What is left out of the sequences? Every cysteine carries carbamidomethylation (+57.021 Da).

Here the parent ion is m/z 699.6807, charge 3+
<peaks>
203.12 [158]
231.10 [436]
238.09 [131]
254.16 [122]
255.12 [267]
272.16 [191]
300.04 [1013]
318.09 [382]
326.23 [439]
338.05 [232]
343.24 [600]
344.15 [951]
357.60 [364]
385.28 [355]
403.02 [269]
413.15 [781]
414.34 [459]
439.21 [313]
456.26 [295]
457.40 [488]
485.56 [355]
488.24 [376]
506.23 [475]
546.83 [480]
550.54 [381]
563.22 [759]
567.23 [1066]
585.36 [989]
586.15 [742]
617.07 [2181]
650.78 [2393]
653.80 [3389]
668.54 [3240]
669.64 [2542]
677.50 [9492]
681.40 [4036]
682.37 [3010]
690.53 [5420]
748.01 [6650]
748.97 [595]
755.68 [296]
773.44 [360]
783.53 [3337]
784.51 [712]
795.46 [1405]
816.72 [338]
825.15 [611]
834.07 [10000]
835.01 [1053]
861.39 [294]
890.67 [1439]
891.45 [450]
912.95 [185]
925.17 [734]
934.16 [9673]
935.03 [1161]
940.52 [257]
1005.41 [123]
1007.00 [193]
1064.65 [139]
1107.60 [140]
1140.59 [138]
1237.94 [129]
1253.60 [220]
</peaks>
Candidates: {"TESITATSPASM[+15.9949]VGGKPGSFR": "high"}
Formula: C88H145N25O32S | Theoretical neutral mass: 2096.0208 Da | Precursor error: -0.3 ppm | Share of listed intensity explained: 46% | Bonds covered: 8 of 20 | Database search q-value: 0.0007 | From protein: Insulin receptor substrate 1 (IRS1, P35568) | Organism: Homo sapiens | Residues the ladder does not order: T1-E2, T7-S8, P9-K16, G18-R21
Peak labels:
- b2, 231.10
- b3-H2O, 300.04
- b3, 318.09
- b4-H2O, 413.15
- y5, 563.22
- b6-H2O, 585.36
- y19-H2O+++, 617.07
- y13++, 653.80
- y15++, 748.01
- b8-H2O, 773.44
- y16++, 783.53
- b17++, 816.72
- y17++, 834.07
- y18++, 890.67
- y19++, 934.16

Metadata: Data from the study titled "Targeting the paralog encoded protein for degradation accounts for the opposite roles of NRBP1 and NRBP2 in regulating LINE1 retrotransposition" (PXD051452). The sample material stems from Homo sapiens. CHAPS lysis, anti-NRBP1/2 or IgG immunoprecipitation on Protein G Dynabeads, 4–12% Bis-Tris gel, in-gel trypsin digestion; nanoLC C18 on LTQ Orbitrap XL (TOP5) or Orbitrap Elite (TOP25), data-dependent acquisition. Conditions of this sample: strain: MCF-7; material: cells; extract: immunoprecipitate, in-gel trypsin digest. Digested with trypsin. Fragment m/z values are accurate only to about 0.5.